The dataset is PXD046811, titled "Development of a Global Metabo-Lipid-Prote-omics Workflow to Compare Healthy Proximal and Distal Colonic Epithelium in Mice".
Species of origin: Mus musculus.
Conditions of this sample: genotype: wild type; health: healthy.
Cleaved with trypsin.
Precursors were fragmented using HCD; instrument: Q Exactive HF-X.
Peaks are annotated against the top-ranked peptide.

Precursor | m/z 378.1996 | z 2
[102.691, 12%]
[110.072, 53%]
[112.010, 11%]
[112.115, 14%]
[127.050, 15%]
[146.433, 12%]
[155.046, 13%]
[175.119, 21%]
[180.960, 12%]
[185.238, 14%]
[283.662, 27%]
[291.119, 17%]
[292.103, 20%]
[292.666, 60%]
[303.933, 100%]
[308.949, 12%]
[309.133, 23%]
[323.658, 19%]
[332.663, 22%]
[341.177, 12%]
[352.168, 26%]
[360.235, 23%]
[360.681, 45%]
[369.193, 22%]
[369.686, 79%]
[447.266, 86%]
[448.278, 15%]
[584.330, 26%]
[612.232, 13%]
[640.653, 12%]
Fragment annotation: Imm-H = 110.072, b2-NH3 = 155.046, y1 = 175.119, y5-H2O²⁺ = 283.662, b3-H2O = 291.119, b3-NH3 = 292.103, y5²⁺ = 292.666, b3 = 309.133, y6-NH3²⁺ = 341.177, y3 = 360.235, parent-H2O²⁺ = 369.193, parent-NH3²⁺ = 369.686, y4 = 447.266, y5 = 584.330
Best match: GNHSGKR (confidence 0.90)
Formula: C29H50N14O10
Matched intensity: 58%
Cleavages seen: 4 of 6
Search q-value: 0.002
From protein: Myelin basic protein (Mbp, P04370)
Residues: 2-8
Species: Mus musculus
Order not fixed by the main ion series: G1-N2, G5-K6